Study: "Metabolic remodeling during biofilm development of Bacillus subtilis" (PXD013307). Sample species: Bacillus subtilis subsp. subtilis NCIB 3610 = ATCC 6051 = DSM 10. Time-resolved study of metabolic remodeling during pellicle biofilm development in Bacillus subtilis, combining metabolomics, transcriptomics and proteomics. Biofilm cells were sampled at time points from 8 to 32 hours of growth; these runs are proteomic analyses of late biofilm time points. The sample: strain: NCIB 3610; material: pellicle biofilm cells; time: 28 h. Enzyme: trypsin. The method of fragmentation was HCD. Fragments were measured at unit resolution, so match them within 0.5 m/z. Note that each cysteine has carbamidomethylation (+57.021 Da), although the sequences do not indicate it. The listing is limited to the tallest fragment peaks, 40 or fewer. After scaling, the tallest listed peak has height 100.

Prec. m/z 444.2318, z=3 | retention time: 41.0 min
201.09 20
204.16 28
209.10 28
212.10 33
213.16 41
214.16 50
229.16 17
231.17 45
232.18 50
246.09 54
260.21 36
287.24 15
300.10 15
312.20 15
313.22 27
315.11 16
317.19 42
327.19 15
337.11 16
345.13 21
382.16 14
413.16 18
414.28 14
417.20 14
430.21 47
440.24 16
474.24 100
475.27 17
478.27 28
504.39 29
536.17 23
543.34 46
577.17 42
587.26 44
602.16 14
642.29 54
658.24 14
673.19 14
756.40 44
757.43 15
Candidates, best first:
- MDNLQAAIGLER | high
Mods: none
Formula: C55H95N17O19S
Theoretical neutral mass: 1329.6711 Da
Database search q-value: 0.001
Protein's organism: Bacillus subtilis
Measured neutral mass: 1329.674 Da
Stretches of unproven order: M1-Q5, I8-G9, L10-R12
Assignments: 417.20 -> y3, 209.10 -> y3^2, 587.26 -> y5, 658.24 -> y6, 602.16 -> b5, 673.19 -> b6, 337.11 -> b6^2, 474.24 -> y4 or b4